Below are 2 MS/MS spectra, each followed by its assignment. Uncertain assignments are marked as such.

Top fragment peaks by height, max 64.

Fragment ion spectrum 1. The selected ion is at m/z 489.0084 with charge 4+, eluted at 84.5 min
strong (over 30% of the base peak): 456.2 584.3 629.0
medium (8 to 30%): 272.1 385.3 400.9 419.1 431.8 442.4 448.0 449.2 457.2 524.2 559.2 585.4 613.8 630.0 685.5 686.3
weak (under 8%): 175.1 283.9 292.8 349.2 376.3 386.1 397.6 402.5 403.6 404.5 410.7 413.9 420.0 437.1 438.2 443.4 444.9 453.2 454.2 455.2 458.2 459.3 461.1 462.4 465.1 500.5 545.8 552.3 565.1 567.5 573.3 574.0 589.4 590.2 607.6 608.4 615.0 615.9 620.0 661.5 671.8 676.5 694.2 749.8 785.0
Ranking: unknown

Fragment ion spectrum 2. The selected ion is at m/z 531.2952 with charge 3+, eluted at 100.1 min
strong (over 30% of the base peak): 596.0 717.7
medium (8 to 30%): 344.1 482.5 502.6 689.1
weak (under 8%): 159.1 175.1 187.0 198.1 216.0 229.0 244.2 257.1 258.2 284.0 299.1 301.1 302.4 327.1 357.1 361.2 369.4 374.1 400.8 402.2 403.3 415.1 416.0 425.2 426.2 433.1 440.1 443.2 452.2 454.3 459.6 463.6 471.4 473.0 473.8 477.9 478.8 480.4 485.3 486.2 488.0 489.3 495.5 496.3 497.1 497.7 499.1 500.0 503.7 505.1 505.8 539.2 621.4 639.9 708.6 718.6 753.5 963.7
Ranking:
1. SAGWNIPIGTLLH[+57.0215]R [very low, 25%]
2. SAGWNIPIGTLIH[+57.0215]R [very low, 25%]
3. another sequence or form [low, 50%]
I/L variants: identical fragment masses.
Peak annotations (best match): 175.1 y1, 753.5 y6, 963.7 y8, 596.0 y10 2+, 689.1 y11 2+, 717.7 y12 2+, 502.6 y13 3+, 216.0 b3, 402.2 b4, 198.1 b3-H2O, 482.5 y8 2+ or y3

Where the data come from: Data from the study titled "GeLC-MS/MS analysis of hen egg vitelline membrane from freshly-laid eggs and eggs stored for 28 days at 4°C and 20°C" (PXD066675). Derived from Gallus gallus. Digestion enzyme: trypsin. The mass spectrometer was LTQ Orbitrap Velos. Expect fragment mass errors of up to 0.5 m/z.